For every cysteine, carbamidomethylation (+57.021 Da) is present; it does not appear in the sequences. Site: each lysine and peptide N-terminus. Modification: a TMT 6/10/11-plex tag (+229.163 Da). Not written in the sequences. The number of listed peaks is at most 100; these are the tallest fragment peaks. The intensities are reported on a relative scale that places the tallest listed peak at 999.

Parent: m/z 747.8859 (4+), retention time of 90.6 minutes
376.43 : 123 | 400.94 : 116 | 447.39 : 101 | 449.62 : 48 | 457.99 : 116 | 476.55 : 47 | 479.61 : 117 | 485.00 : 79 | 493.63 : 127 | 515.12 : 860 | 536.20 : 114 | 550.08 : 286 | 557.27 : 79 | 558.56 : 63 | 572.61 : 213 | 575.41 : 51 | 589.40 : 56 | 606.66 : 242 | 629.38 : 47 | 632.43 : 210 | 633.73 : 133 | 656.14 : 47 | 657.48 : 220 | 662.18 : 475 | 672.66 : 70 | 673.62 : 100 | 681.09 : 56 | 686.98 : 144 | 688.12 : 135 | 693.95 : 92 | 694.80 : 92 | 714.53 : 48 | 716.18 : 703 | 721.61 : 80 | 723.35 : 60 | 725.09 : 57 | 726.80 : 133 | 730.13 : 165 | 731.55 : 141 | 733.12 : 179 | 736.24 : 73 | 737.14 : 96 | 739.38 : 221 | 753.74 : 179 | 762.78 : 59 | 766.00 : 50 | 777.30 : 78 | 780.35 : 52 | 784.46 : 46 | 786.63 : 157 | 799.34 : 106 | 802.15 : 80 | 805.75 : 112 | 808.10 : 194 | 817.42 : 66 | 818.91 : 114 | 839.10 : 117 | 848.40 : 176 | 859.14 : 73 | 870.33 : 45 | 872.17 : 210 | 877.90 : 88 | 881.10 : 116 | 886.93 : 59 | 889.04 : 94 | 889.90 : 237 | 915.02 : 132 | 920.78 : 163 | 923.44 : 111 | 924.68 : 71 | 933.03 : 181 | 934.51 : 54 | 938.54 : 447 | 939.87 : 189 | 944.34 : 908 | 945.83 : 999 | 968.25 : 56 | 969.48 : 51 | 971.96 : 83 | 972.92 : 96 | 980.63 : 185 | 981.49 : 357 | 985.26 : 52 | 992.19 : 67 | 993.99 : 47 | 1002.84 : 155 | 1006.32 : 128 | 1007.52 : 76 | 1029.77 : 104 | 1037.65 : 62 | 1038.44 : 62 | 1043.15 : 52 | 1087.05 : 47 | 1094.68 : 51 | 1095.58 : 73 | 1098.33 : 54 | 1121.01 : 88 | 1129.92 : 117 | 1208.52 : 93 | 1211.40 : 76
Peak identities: 376.43 y1; 447.39 y2; 575.41 y3; 632.43 y4; 731.55 y5; 693.95 y10++; 808.10 y12++; 889.90 y13++; 945.83 y14++; 1002.84 y15++; 400.94 b5++; 457.99 b6++; 550.08 b8++; 802.15 b12++; 859.14 b13++; 923.44 b14++; 992.19 b15++; 1129.92 b17++
Candidates, best first:
- TSRPENAIIYNNNEDFQVGQAK with a sodium ion in place of a proton (+21.982 Da) (unlocalised), probability 0.90
Protein match: Transketolase (TKT, P29401) | Position in protein: 472-493

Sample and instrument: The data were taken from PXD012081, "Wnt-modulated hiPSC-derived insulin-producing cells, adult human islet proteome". The sample analysed here came from Homo sapiens. Conditions of this sample: run type: fraction series; material: hiPSC-derived pancreatic endocrine cells and adult pancreatic islets (mixed in TMT pool); extract: basic pH reversed-phase peptide fraction. The sample was digested using trypsin. Note that the data were acquired on Orbitrap Fusion with CID fragmentation. MS2 resolution: low (0.5 m/z tolerance).